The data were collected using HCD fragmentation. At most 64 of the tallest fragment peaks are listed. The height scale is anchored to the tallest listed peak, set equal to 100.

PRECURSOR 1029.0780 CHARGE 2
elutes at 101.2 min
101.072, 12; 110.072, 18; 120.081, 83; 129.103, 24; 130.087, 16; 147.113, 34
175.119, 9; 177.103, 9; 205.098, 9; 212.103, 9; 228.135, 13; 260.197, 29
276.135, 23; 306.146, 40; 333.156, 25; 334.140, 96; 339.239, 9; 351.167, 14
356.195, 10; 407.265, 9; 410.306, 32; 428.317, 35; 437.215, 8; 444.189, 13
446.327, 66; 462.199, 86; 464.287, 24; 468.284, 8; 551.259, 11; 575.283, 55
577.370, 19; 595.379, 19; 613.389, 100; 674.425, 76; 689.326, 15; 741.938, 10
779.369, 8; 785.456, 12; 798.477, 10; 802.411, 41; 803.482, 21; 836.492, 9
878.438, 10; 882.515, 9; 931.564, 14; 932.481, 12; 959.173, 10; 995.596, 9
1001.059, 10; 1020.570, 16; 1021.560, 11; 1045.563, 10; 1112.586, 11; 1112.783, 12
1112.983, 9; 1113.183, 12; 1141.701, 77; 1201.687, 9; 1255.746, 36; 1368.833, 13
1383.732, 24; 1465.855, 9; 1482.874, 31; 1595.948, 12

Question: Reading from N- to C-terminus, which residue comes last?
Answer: Lysine, written K.

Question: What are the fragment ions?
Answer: 334.14 = b3 | 462.20 = b4 | 120.08 = immonium F | 1141.70 = y10 | 674.43 = y6 | 575.28 = b5 | 802.41 = b7 | 306.15 = a3 | 1255.75 = y11 | 147.11 = y1 | 1482.87 = y13 | 260.20 = y2 | 333.16 = int(GFQ) | 464.29 = y4 | 1383.73 = b12 | 129.10 = y1-H2O | 276.14 = int(FQ) | 577.37 = y5 | 130.09 = y1-NH3 | 1020.57 = prec-NH3++ | 689.33 = b6 | 931.56 = y8 | 444.19 = b4-H2O | 228.14 = int(IN) | 1368.83 = y12 | 101.07 = immonium Q | 785.46 = y7-H2O | 1595.95 = y14 | 798.48 = y14++ | 356.20 = int(QIN) | 741.94 = y13++ | 205.10 = int(GF) | 212.10 = int(NP) | 339.24 = int(PLK) | 407.27 = y3 | 177.10 = int(GF-CO) | 1465.86 = y13-NH3 | 468.28 = int(PLKE)

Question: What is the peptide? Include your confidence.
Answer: (+42.01)-SGFQINLNPLKEPLGFIK
Assignment confidence: almost certain

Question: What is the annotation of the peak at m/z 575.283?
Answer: The ion observed at m/z 575.283 is b5. It represents the first 5 residues (SGFQI), charge 1+.

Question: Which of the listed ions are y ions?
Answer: y1, y2, y3, y4, y5, y6, y8, y10, y11, y12, y13 and y14.

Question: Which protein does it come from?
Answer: Synaptophysin-like protein 1 (SYPL1, Q16563), residues 20 to 37.